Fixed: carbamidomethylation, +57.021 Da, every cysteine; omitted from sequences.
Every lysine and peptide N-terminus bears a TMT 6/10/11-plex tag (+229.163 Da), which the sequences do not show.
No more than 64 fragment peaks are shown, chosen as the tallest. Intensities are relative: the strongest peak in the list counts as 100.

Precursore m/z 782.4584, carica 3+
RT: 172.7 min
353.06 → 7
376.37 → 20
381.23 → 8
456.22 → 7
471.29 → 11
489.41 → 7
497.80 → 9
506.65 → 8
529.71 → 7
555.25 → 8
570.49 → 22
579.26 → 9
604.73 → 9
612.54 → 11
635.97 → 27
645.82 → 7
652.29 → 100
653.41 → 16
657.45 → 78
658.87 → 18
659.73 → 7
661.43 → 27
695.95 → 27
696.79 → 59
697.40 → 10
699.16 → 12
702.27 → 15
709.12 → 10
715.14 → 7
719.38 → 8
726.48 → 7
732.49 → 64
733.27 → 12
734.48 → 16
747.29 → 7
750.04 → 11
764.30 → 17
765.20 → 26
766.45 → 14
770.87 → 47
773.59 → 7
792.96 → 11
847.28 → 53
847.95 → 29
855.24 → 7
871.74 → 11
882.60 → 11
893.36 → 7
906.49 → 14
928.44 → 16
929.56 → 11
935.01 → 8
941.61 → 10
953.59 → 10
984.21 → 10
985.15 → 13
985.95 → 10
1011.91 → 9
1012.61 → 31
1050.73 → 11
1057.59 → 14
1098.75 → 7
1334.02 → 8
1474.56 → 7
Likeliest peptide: QAQAEALAPVLAAVMPPLLGR
Confidence: 90%
Could also be: -
Modified residues: only the fixed ones
Theoretical neutral mass: 2344.3504 Da
Precursor mass error: +1.3 ppm
Explained intensity: 38%
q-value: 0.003
Protein: Exportin-T (PAPYR_692, A0ABQ8UUZ4)
Protein's organism: Paratrimastix pyriformis
Order not fixed by the main ion series: Q1-L7, P9-V10, V14-M15, P17-L19, G20-R21
Peaks accounted for:
555.25 → y5
652.29 → y6
882.60 → y8
953.59 → y9
941.61 → b7
1012.61 → b8
604.73 → b10++
661.43 → b11++
696.79 → b12++
732.49 → b13++
847.28 → b15++
1057.59 → b19++
766.45 → y7-NH3
653.41 → y6 M+1

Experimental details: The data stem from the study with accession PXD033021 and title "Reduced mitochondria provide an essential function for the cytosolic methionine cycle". Species: Paratrimastix pyriformis. Conditions of this sample: material: cells; tmt channels: differential centrifugation subcellular fractions (LOPIT). Digestion: trypsin. The instrument was Orbitrap Fusion, and the fragmentation method was CID. Fragment masses are of low resolution, good to about 0.5 m/z.